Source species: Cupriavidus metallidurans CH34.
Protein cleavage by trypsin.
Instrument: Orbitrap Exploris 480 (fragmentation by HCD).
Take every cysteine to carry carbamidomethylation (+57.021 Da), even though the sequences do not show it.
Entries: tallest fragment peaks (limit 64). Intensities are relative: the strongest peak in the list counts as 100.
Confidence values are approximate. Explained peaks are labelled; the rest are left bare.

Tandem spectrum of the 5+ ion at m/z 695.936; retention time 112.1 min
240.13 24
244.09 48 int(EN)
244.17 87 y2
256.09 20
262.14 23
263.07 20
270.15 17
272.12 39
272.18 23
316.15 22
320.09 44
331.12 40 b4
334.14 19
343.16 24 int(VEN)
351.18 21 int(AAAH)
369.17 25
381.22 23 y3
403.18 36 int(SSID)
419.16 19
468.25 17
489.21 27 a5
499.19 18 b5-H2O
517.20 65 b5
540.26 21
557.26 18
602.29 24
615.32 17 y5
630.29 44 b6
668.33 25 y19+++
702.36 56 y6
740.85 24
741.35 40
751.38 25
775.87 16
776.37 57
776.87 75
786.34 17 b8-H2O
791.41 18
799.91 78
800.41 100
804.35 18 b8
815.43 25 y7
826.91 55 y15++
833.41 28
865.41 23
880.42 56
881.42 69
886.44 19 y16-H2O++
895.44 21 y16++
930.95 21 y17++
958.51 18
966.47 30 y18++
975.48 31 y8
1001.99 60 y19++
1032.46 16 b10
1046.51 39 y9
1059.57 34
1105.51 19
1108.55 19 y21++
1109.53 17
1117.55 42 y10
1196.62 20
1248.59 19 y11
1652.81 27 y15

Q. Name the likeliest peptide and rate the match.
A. SGGEWISSIDVENVAAAHPAVHMAACISAYHPK - 0.99

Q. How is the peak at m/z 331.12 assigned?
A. The peak at m/z 331.12 is b4: the first 4 residues (SGGE), charge 1+.